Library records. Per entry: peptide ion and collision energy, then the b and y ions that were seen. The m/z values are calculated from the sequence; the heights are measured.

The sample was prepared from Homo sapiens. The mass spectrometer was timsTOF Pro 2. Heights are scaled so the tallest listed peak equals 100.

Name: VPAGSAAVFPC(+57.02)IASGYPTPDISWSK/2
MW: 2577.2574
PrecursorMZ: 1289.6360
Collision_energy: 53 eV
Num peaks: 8
507.256 82 y4
554.293 25 b7
653.362 100 b8
800.430 55 b9
832.420 20 y7
1030.520 64 y9
1328.667 8 b14
1408.674 17 y13

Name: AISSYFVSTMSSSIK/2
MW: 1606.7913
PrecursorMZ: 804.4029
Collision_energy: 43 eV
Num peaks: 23
260.197 3 y2
272.160 8 b3
347.229 2 y3
359.193 7 b4
434.261 13 y4
521.293 20 y5
522.256 13 b5
652.333 15 y6
669.324 12 b6
753.381 18 y7
768.393 7 b7
840.413 100 y8
855.425 3 b8
939.482 57 y9
956.472 2 b9
1086.550 63 y10
1087.513 1 b10
1174.545 1 b11
1249.613 12 y11
1261.577 1 b12
1336.645 6 y12
1423.677 16 y13
1536.761 2 y14

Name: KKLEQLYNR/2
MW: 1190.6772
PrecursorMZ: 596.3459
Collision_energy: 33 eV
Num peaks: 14
257.197 100 b2
289.162 44 y2
370.281 62 b3
452.225 72 y3
499.324 43 b4
565.309 37 y4
627.382 46 b5
693.368 40 y5
740.466 58 b6
822.410 70 y6
903.530 24 b7
935.495 64 y7
1017.573 49 b8
1063.589 85 y8

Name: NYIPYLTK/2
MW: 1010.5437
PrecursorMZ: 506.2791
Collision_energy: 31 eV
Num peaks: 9
248.160 21 y2
278.114 2 b2
361.245 26 y3
391.198 16 b3
524.308 33 y4
621.361 100 y5
651.314 23 b5
734.445 38 y6
897.508 11 y7